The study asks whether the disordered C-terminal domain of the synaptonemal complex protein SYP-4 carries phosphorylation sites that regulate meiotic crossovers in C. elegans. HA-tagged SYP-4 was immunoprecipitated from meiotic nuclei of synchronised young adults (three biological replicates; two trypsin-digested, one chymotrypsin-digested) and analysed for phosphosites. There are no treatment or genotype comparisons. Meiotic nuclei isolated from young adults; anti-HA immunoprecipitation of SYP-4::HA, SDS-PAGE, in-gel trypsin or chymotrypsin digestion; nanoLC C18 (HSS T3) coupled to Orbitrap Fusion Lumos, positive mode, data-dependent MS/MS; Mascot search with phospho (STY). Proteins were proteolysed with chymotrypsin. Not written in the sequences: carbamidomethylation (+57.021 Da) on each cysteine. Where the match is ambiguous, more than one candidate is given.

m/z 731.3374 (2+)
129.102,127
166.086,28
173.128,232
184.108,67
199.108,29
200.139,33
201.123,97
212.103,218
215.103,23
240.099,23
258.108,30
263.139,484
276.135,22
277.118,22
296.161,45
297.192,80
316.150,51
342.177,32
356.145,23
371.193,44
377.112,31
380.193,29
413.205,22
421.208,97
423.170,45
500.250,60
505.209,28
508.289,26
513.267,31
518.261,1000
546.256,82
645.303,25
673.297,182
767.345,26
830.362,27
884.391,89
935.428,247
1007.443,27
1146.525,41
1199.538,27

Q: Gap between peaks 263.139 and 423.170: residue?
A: The gap amounts to 160.031; the matching residue is cysteine (C) with carbamidomethylation at residue mass 160.031.

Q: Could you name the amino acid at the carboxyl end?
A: Phenylalanine, i.e. F.

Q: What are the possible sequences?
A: SLDPNPAKSECPF
Certainty: 99%
Other candidates: none close

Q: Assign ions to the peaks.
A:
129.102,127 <?>
166.086,28 <y1>
173.128,232 <a2>
184.108,67 <?>
199.108,29 <?>
200.139,33 <?>
201.123,97 <b2>
212.103,218 <?>
215.103,23 <?>
240.099,23 <?>
258.108,30 <?>
263.139,484 <y2>
276.135,22 <?>
277.118,22 <?>
296.161,45 <?>
297.192,80 <PAK internal>
316.150,51 <b3>
342.177,32 <?>
356.145,23 <?>
371.193,44 <?>
377.112,31 <SEC internal>
380.193,29 <PNPA internal>
413.205,22 <b4>
421.208,97 <?>
423.170,45 <y3>
500.250,60 <?>
505.209,28 <KSEC internal>
508.289,26 <PNPAK internal>
513.267,31 <PAKSE internal>
518.261,1000 <?>
546.256,82 <?>
645.303,25 <?>
673.297,182 <PAKSEC internal>
767.345,26 <y6>
830.362,27 <?>
884.391,89 <?>
935.428,247 <y8>
1007.443,27 <?>
1146.525,41 <y10>
1199.538,27 <b11>

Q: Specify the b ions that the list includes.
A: b2, b3, b4 and b11.

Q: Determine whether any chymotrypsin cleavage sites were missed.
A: Missed after L2; count 1.

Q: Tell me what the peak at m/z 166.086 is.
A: m/z 166.086 is y1: the last residue (F), charge 1+.